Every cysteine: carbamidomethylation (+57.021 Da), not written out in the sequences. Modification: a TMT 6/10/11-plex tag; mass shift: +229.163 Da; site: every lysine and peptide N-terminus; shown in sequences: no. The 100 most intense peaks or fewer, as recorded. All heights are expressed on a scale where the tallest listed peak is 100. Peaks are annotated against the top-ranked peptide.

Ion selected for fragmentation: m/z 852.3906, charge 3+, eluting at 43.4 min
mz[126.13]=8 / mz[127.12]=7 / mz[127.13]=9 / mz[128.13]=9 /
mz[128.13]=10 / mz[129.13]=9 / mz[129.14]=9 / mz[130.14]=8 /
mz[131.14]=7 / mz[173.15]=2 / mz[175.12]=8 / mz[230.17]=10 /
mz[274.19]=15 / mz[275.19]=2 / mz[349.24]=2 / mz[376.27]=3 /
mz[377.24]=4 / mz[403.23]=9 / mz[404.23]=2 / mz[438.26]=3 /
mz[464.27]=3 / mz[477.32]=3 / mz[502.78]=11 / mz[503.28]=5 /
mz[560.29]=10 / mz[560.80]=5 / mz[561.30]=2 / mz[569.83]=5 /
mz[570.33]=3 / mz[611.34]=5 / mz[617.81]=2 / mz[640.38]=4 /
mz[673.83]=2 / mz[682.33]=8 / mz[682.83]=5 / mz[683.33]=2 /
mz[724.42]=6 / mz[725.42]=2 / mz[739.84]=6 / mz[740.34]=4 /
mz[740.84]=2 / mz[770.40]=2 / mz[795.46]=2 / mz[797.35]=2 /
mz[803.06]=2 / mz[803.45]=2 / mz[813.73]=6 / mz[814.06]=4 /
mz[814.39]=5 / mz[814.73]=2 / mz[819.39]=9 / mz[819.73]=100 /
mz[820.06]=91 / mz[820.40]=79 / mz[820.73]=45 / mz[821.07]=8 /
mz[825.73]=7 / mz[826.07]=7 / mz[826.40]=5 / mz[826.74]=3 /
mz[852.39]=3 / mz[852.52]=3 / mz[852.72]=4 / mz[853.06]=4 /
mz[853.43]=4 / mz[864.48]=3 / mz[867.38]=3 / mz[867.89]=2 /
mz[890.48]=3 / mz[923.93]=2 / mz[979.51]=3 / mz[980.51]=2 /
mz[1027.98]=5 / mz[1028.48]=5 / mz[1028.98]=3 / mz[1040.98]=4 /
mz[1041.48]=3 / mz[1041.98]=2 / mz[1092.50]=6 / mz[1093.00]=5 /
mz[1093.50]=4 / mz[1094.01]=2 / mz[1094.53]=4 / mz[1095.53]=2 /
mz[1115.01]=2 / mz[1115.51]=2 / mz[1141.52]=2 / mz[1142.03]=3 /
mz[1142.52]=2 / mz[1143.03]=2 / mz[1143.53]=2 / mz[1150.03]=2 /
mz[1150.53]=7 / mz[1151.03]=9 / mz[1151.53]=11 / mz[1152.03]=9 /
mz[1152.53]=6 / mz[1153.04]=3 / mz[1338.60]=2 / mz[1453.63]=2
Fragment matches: y1 175.12; y2 274.19; y3 403.23; y5++ 438.26; y6++ 502.78; y7++ 560.29; y8++ 617.81; y9++ 682.33; y10++ 739.84; y11++ 797.35; b1 377.24; b2 464.27; b3 611.34; b4 724.42; b5 795.46; y13-H3PO4++ 867.38; y14-H3PO4++ 923.93; y16-H3PO4++ 1040.98; b6-H3PO4 864.48; b7-H3PO4 979.51; b8-H3PO4 1094.53; b10-H3PO4 1338.60; b11-H3PO4 1453.63; b14-H3PO4++ 1027.98; b15-H3PO4++ 1092.50; b16-H3PO4++ 1142.03; a1 349.24; precursor-H3PO4+++ 819.73; precursor+++ 852.39; cleaved tag 230.17; tag reporter 126.13; tag reporter 127.12; tag reporter 127.13; tag reporter 128.13; tag reporter 128.13; tag reporter 129.13; tag reporter 129.14; tag reporter 130.14; tag reporter 131.14; y2 iso1 275.19; y3 iso1 404.23; y6++ iso1 503.28; y7++ iso1 560.80; y7++ iso2 561.30; y9++ iso1 682.83; y9++ iso2 683.33; b4 iso1 725.42; y10++ iso1 740.34; y10++ iso2 740.84; precursor-H3PO4+++ iso1 820.06; precursor-H3PO4+++ iso2 820.40; precursor-H3PO4+++ iso3 820.73; precursor+++ iso1 852.72; precursor+++ iso2 853.06; y13-H3PO4++ iso1 867.89; b7-H3PO4 iso1 980.51; b14-H3PO4++ iso1 1028.48; b14-H3PO4++ iso2 1028.98; y16-H3PO4++ iso1 1041.48; y16-H3PO4++ iso2 1041.98; b15-H3PO4++ iso1 1093.00; b15-H3PO4++ iso2 1093.50; b15-H3PO4++ iso3 1094.01; b8-H3PO4 iso1 1095.53; b16-H3PO4++ iso1 1142.52; b16-H3PO4++ iso2 1143.03; b16-H3PO4++ iso3 1143.53
Proposed peptide: FSFLAS(ph)DDEDDEKDEVR (99%)
PTMs: phosphorylation on S6
Precursor mass error: -0.7 ppm
Explained intensity: 81%
Bond coverage: 15 of 16
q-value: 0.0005
Protein match: SET domain-containing 1A, histone lysine methyltransferase (setd1a, E9QGQ0)
Position in protein: 731-747
Neutral mass: 2554.150 Da

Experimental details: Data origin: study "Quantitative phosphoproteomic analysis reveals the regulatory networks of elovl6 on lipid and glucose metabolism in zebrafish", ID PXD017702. Sampled organism(s): Danio rerio. Liver lysis in 8 M urea, trypsin digestion, TMT labelling and pooling, high-pH reverse-phase fractionation into 6 fractions, IMAC phosphopeptide enrichment; nanoLC (EASY-nLC 1000) Q Exactive Plus DDA, HCD. Sample details: material: liver; extract: IMAC phosphopeptide enrichment; tmt mix: wild type and elovl6 knockout livers. The enzyme used for digestion was trypsin. The peptide ions were fragmented by HCD; the mass spectrometer was Q Exactive Plus.